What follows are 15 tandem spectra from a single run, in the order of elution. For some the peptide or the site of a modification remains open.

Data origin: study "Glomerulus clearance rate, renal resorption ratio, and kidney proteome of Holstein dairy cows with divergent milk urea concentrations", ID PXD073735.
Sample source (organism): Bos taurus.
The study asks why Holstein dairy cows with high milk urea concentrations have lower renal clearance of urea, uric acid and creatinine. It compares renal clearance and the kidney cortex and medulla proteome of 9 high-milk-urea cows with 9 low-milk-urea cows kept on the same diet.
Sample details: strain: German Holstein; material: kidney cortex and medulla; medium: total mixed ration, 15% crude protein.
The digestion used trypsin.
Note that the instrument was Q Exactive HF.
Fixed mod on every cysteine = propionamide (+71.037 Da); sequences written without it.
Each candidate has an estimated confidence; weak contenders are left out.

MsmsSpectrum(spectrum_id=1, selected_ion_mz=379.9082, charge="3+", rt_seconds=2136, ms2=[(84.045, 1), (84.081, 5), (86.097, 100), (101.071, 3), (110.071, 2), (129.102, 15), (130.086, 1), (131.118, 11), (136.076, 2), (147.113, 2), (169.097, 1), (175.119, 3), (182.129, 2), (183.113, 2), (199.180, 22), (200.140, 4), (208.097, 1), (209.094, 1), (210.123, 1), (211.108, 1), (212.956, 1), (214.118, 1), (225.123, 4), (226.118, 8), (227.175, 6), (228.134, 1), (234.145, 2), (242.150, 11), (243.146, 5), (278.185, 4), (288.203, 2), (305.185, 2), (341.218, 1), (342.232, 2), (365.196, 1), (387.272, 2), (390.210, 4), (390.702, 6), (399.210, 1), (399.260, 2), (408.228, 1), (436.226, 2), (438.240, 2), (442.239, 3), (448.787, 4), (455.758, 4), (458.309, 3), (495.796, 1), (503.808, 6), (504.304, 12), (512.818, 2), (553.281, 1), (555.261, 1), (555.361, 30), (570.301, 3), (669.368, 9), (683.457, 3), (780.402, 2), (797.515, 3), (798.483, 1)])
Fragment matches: 86.097 -> immonium L/I; 555.361 -> y5; 504.304 -> y9-NH3²⁺; 242.150 -> b2; 84.081 -> immonium K-NH3; 243.146 -> int NK; 225.123 -> b2-NH3; 278.185 -> y5²⁺; 200.140 -> int QV-CO; 448.787 -> y8²⁺; 458.309 -> y4; 175.119 -> y1; 101.071 -> immonium Q; 683.457 -> y6; 512.818 -> y9²⁺; 342.232 -> y6²⁺; 438.240 -> b4-NH3; 288.203 -> y2; 387.272 -> y3; 214.118 -> int VN; 228.134 -> int QV; 341.218 -> b3; 169.097 -> int PA; 84.045 -> immonium Q-NH3
Sequence: IQVNKPAVLR
Chance of being right: 99%
Formula: C51H92N16O13; Calculated mass: 1136.7030 Da; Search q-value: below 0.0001; Neutral mass: 1136.703 Da; Order not shown by the fragments: none

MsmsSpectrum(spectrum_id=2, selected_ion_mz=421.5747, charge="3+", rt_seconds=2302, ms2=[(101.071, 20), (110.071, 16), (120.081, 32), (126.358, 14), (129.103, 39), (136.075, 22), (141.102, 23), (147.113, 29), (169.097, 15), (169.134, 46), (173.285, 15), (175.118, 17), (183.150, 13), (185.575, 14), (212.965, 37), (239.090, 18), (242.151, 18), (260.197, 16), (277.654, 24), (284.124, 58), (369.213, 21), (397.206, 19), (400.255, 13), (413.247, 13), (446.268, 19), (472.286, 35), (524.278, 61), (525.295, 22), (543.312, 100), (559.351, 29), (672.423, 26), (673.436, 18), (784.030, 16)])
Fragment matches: 543.312 -> y5; 524.278 -> b5; 284.124 -> int PGE; 129.103 -> y1-H2O; 147.113 -> y1; 525.295 -> y5-H2O; 101.071 -> immonium Q; 446.268 -> y4; 397.206 -> int PGEI; 242.151 -> b2; 260.197 -> y2
Sequence: IQGPQPVPGEIK
Chance of being right: 99%
Formula: C57H95N15O17; Calculated mass: 1261.7030 Da; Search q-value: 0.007; Neutral mass: 1261.702 Da; Order not shown by the fragments: I1-Q2, G3-Q5, P6-V7, G9-E10

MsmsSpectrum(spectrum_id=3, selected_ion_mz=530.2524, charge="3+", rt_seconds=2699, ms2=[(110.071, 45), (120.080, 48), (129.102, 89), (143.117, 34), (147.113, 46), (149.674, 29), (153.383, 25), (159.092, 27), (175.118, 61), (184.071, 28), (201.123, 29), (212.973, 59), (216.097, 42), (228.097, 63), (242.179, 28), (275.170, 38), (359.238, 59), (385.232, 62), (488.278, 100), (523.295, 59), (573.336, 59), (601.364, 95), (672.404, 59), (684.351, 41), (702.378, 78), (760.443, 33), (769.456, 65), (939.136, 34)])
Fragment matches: 488.278 -> y4; 601.364 -> y5; 769.456 -> y7; 385.232 -> y7²⁺; 175.118 -> y1; 672.404 -> y6; 359.238 -> y3; 216.097 -> b3
Sequence: GSAADSEDSPAIEAIR
Chance of being right: 90%
Formula: C64H105N19O28; Calculated mass: 1587.7376 Da; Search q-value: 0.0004; Neutral mass: 1587.735 Da; Order not shown by the fragments: G1-A3, A4-S9, A14-I15

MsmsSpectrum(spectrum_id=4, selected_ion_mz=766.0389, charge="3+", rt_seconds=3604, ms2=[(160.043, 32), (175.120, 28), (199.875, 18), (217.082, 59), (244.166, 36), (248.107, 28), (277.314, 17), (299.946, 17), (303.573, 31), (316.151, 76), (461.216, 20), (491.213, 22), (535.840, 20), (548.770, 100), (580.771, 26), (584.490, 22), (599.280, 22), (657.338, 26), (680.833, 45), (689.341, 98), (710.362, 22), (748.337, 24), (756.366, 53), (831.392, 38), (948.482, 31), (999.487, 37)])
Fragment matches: 548.770 -> y10²⁺; 689.341 -> y13²⁺; 316.151 -> b3; 217.082 -> b2; 680.833 -> y13-NH3²⁺; 831.392 -> y7; 999.487 -> y9; 244.166 -> y2; 657.338 -> y13-CH4SO²⁺; 491.213 -> int PTEY
Sequence: SEVLPTEYPPSPPAPDVM[Oxidation]EPK
Chance of being right: 90%
Formula: C103H158N22O35S; Calculated mass: 2295.0981 Da; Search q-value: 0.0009; Neutral mass: 2295.095 Da; Order not shown by the fragments: S1-E2, L4-Y8, P9-S11, P13-A14, P15-E19, P20-K21

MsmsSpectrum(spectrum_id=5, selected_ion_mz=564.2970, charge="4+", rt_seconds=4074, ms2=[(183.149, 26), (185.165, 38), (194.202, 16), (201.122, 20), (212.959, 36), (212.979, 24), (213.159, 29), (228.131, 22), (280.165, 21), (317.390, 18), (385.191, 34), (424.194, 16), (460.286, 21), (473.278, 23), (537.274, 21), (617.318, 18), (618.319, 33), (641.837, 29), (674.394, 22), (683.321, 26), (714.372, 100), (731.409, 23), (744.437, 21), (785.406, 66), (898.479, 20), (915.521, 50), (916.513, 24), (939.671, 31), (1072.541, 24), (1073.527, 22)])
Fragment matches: 714.372 -> y6; 785.406 -> y7; 385.191 -> int PIC; 641.837 -> y11²⁺; 1072.541 -> y9; 898.479 -> y8; 617.318 -> y5
Sequence: TTIQGAEISAPICIAPTGFHR
Chance of being right: 90%
Formula: C99H160N28O30S; Calculated mass: 2253.1576 Da; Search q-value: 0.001; Neutral mass: 2253.159 Da; Order not shown by the fragments: T1-A10, P11-I12, T17-R21

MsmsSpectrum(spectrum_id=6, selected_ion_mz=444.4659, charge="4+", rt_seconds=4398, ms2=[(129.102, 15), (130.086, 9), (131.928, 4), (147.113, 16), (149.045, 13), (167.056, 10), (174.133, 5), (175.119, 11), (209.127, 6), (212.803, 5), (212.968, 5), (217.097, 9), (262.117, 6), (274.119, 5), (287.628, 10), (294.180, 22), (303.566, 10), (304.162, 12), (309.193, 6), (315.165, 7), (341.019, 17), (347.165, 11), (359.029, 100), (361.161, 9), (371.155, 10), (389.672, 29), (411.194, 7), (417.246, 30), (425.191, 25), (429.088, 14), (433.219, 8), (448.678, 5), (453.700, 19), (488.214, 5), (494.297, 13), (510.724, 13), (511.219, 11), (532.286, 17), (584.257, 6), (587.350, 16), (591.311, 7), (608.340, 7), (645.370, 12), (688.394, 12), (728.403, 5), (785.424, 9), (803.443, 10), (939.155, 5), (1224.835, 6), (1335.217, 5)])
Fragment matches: 389.672 -> b7²⁺; 425.191 -> b8²⁺; 294.180 -> y2; 453.700 -> b9²⁺; 147.113 -> y1; 129.102 -> y1-H2O; 494.297 -> y4; 510.724 -> b10²⁺; 371.155 -> b3-H2O; 287.628 -> b5²⁺; 130.086 -> y1-NH3; 361.161 -> b6²⁺; 608.340 -> y5; 315.165 -> int NSL; 591.311 -> y5-NH3; 262.117 -> int GFG; 584.257 -> b11²⁺
Sequence: HNHQGFGAGNFNSLFK
Chance of being right: 99%
Formula: C80H111N25O22; Calculated mass: 1773.8336 Da; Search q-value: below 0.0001; Neutral mass: 1773.834 Da; Order not shown by the fragments: H1-G5, S13-L14

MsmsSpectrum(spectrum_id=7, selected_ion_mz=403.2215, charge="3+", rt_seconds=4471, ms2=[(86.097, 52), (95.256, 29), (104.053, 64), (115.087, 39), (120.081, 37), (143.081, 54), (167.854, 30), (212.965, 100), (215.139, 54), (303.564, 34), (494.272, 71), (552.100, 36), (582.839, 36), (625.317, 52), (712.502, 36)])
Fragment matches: 494.272 -> y4; 104.053 -> immonium M; 143.081 -> b2; 625.317 -> y5; 86.097 -> immonium L/I; 115.087 -> a2; 120.081 -> immonium F
Sequence: AAVLEVMTAFR
Chance of being right: 90%
Formula: C54H90N14O15S; Calculated mass: 1206.6431 Da; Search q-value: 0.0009; Neutral mass: 1206.643 Da; Order not shown by the fragments: V3-V6, T8-R11

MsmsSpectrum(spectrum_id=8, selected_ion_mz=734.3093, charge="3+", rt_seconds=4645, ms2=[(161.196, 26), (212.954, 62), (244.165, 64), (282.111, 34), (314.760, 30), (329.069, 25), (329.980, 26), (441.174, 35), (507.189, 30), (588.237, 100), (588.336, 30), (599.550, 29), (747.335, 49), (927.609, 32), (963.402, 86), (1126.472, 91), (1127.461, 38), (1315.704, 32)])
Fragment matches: 588.237 -> b5; 1126.472 -> y9; 963.402 -> y8; 244.165 -> y2; 747.335 -> y6; 441.174 -> b4
Sequence: [Gln->pyro-Glu]-QNTNFENPFYSEMENEPK
Chance of being right: 90%
Formula: C96H133N23O35S; Calculated mass: 2199.9055 Da; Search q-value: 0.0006; Neutral mass: 2199.906 Da; Order not shown by the fragments: Q1-N4, E6-F9, S11-E12, M13-E16, P17-K18

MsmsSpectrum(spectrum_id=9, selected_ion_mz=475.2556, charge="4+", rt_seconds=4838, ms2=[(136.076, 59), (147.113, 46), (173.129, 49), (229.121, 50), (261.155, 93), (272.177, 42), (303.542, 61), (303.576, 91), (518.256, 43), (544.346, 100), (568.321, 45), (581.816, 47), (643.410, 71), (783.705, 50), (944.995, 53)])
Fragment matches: 544.346 -> y5; 261.155 -> y2; 643.410 -> y6; 147.113 -> y1; 568.321 -> b5
Sequence: LGHIFTNDEEVVALVNK
Chance of being right: 90%
Formula: C85H136N22O27; Calculated mass: 1896.9945 Da; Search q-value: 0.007; Neutral mass: 1896.993 Da; Order not shown by the fragments: L1-F5, T6-V11, A13-V15

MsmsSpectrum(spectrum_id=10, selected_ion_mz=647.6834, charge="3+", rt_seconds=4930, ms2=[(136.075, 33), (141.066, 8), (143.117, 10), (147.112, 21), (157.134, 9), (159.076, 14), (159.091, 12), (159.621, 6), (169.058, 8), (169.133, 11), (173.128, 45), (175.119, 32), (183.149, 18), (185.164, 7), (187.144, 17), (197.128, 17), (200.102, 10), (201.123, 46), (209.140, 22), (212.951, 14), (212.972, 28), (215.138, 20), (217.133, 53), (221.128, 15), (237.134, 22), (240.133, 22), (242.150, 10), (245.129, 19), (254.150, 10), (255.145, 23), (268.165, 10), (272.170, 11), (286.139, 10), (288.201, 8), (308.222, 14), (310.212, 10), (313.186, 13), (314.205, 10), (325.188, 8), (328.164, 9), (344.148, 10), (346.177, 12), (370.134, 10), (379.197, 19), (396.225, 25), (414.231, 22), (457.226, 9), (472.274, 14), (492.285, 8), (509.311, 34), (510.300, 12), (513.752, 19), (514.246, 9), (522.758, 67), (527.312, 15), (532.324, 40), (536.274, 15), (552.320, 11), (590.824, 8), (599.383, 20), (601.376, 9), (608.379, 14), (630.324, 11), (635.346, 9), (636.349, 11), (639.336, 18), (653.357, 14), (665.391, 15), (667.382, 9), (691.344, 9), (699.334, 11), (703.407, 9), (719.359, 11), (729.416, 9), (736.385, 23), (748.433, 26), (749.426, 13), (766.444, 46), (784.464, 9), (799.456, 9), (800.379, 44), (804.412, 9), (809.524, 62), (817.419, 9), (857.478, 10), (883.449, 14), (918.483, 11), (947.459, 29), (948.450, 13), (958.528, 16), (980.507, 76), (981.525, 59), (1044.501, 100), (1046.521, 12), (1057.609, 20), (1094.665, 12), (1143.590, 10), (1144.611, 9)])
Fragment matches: 1044.501 -> y8; 980.507 -> y8-CH4SO; 522.758 -> y8²⁺; 766.444 -> b8-H2O; 800.379 -> y6; 509.311 -> b5-H2O; 136.075 -> immonium Y; 947.459 -> y7; 396.225 -> b4-H2O; 736.385 -> y6-CH4SO; 414.231 -> b4; 147.112 -> y1; 513.752 -> y8-H2O²⁺; 527.312 -> b5; 665.391 -> b7-H2O; 536.274 -> y4; 883.449 -> y7-CH4SO; 608.379 -> b6-H2O; 472.274 -> y4-CH4SO; 313.186 -> b3; 346.177 -> int PFT; 510.300 -> b5-NH3; 699.334 -> y5; 200.102 -> b2; 314.205 -> int TIV; 514.246 -> y8-NH3²⁺; 328.164 -> int PFT-H2O; 784.464 -> b8
Sequence: QALTIVGTLPFTYM[Oxidation]LEK
Chance of being right: 99%
Formula: C90H145N19O26S; Calculated mass: 1940.0329 Da; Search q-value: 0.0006; Neutral mass: 1940.028 Da; Order not shown by the fragments: Q1-A2, V6-T8, M14-E16

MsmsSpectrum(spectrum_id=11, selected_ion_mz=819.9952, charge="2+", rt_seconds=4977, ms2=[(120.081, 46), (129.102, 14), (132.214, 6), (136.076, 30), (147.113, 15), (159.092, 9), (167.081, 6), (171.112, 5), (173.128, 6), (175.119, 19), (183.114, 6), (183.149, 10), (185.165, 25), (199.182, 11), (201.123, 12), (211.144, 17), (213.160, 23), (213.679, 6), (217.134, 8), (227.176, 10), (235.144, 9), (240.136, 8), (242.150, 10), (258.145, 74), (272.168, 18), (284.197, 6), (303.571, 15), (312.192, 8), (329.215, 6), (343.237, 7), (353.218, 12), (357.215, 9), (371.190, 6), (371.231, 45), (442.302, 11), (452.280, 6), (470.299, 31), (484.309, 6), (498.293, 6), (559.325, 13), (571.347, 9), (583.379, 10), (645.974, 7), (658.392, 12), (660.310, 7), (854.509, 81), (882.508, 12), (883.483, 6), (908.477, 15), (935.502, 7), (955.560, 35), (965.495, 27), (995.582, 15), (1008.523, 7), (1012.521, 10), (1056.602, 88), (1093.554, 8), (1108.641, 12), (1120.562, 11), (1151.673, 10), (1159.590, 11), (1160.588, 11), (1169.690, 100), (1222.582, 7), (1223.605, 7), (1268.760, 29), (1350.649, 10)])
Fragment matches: 1169.690 -> y11; 1056.602 -> y10; 854.509 -> y8; 258.145 -> b3; 371.231 -> b4; 955.560 -> y9; 470.299 -> b5; 1268.760 -> y12; 185.165 -> int LV-CO; 213.160 -> int LV; 175.119 -> y1; 272.168 -> y2; 211.144 -> int PL; 353.218 -> b4-H2O; 201.123 -> int SL; 199.182 -> int LL-CO; 442.302 -> a5; 583.379 -> b6; 227.176 -> int LL; 183.149 -> int PL-CO; 1151.673 -> y11-H2O; 312.192 -> int TPL; 240.136 -> b3-H2O; 343.237 -> a4; 452.280 -> b5-H2O; 173.128 -> int SL-CO; 284.197 -> int GLL; 183.114 -> int SL-H2O; 171.112 -> int GL
Sequence: SGLLVLTTPLTSLAPR
Chance of being right: 99%
Formula: C74H131N19O22; Calculated mass: 1637.9716 Da; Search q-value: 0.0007; Neutral mass: 1637.976 Da; Order not shown by the fragments: S1-L3, P9-A14

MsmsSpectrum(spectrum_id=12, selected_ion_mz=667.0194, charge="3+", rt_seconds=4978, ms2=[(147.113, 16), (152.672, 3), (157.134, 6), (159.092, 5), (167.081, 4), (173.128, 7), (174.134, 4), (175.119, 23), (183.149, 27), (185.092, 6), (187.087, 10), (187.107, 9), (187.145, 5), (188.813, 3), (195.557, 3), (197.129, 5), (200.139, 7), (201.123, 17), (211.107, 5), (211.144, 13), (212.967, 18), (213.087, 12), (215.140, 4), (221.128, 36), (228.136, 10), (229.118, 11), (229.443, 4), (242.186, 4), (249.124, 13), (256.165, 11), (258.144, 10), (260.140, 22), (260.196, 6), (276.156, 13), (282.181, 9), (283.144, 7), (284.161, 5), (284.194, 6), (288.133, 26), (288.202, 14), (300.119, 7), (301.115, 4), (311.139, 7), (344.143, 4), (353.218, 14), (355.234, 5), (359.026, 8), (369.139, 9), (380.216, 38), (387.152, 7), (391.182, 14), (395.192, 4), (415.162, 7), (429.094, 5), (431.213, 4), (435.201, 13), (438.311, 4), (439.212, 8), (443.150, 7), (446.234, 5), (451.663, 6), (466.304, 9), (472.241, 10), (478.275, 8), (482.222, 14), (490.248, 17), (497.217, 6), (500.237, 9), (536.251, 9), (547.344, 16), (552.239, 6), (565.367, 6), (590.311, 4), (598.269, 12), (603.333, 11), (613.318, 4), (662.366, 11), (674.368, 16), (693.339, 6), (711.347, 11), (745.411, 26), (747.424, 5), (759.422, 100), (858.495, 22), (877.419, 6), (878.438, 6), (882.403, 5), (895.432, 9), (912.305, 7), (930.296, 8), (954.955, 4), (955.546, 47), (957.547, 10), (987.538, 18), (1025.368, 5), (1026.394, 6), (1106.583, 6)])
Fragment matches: 759.422 -> y7; 380.216 -> y7²⁺; 288.133 -> b2; 858.495 -> y8; 260.140 -> a2; 987.538 -> y9; 547.344 -> y5; 147.113 -> y1; 435.201 -> b3; 598.269 -> b4; 662.366 -> y6; 711.347 -> b5; 500.237 -> int PDSSI; 895.432 -> b7-H2O; 387.152 -> int PDSS; 300.119 -> int PDS; 693.339 -> b5-H2O; 260.196 -> y2; 497.217 -> int WFY; 159.092 -> immonium W; 187.145 -> y3²⁺; 431.213 -> int TTVE; 613.318 -> int PDSSIL; 242.186 -> y2-H2O
Sequence: TWFYITTVEVPDSSILK
Chance of being right: 99%
Formula: C95H143N19O28; Calculated mass: 1998.0350 Da; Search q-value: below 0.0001; Neutral mass: 1998.036 Da; Order not shown by the fragments: T1-W2, T6-V8

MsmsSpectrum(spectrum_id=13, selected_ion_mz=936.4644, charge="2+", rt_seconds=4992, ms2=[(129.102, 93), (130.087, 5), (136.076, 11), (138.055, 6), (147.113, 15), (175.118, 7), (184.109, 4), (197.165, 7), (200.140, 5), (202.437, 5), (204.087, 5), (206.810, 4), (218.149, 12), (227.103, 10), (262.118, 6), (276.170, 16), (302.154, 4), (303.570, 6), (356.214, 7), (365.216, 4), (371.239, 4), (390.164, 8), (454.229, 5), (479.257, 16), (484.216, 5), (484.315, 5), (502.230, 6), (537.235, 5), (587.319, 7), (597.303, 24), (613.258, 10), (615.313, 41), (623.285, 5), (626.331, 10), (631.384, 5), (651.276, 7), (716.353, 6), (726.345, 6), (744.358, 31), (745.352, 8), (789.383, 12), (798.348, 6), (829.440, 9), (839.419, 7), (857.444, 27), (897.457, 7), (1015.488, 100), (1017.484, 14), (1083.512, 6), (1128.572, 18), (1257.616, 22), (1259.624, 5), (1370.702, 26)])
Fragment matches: 1015.488 -> y8; 129.102 -> y1-H2O; 615.313 -> b5; 744.358 -> b6; 857.444 -> b7; 1370.702 -> y11; 597.303 -> b5-H2O; 1257.616 -> y10; 1128.572 -> y9; 276.170 -> int FK; 479.257 -> y4; 147.113 -> y1; 218.149 -> y2; 789.383 -> y6; 136.076 -> immonium Y; 227.103 -> int PE; 626.331 -> y5; 829.440 -> a7; 745.352 -> b12-H2O²⁺; 390.164 -> int PEY; 651.276 -> int PEYFN; 839.419 -> b7-H2O; 587.319 -> a5; 726.345 -> b6-H2O; 502.230 -> b4; 262.118 -> int FN; 798.348 -> int PEYFNF; 130.087 -> y1-NH3; 200.140 -> y2-H2O; 537.235 -> int PEYF; 484.216 -> b4-H2O; 484.315 -> int KLEI; 365.216 -> y3
Sequence: [Gln->pyro-Glu]-QDFKLEIPEYFNFAK
Chance of being right: 99%
Formula: C91H126N18O25; Calculated mass: 1870.9142 Da; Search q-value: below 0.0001; Neutral mass: 1870.914 Da; Order not shown by the fragments: Q1-K4, P8-E9

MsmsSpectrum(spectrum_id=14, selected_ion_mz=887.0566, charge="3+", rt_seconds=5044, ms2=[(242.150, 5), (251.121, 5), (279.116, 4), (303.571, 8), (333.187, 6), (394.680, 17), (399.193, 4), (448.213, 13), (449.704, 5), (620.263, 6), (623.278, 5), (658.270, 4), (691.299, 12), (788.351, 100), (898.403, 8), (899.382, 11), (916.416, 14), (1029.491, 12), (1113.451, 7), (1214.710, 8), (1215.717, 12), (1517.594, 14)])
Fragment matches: 788.351 -> y8; 394.680 -> y8²⁺; 1517.594 -> b14; 916.416 -> y9; 448.213 -> y4; 1029.491 -> y10; 691.299 -> y7; 899.382 -> y9-NH3; 898.403 -> y9-H2O; 1113.451 -> b10; 333.187 -> y3; 620.263 -> y6; 623.278 -> b6; 449.704 -> y9-H2O²⁺; 242.150 -> int LQ; 251.121 -> a2; 279.116 -> b2
Sequence: MFSSGIDLM[Oxidation]DMASDLLQPAGDDSAR
Chance of being right: 65%
Competing matches: MFSSGIDLMDM[Oxidation]ASDLLQPAGDDSAR (20%); M[Oxidation]FSSGIDLMDMASDLLQPAGDDSAR (5%)
These differ only in where the modification sits.
Neutral mass: 2658.148 Da

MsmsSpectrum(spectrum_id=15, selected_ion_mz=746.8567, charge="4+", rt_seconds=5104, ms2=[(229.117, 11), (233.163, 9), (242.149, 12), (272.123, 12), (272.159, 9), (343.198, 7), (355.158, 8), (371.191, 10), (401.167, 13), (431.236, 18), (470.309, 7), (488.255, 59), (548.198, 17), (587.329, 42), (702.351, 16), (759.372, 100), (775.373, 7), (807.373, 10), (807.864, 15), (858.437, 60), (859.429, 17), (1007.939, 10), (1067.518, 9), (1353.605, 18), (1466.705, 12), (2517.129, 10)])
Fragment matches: 759.372 -> y8; 858.437 -> y9; 488.255 -> y5; 587.329 -> y6; 431.236 -> y4; 1353.605 -> b13; 702.351 -> y7; 401.167 -> int IGDD; 272.123 -> int VGD; 1466.705 -> b14; 242.149 -> int LQ; 229.117 -> int VE; 807.373 -> b15²⁺; 371.191 -> y8-H2O²⁺; 272.159 -> b3
Sequence: SALQEMGVEAHEAIM[Oxidation]IGDDIVGDVGGAQR
Chance of being right: 90%
Formula: C123H202N36O46S2; Calculated mass: 2983.4015 Da; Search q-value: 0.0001; Neutral mass: 2983.398 Da; Order not shown by the fragments: S1-L3, Q4-A13, I16-I20, G26-R29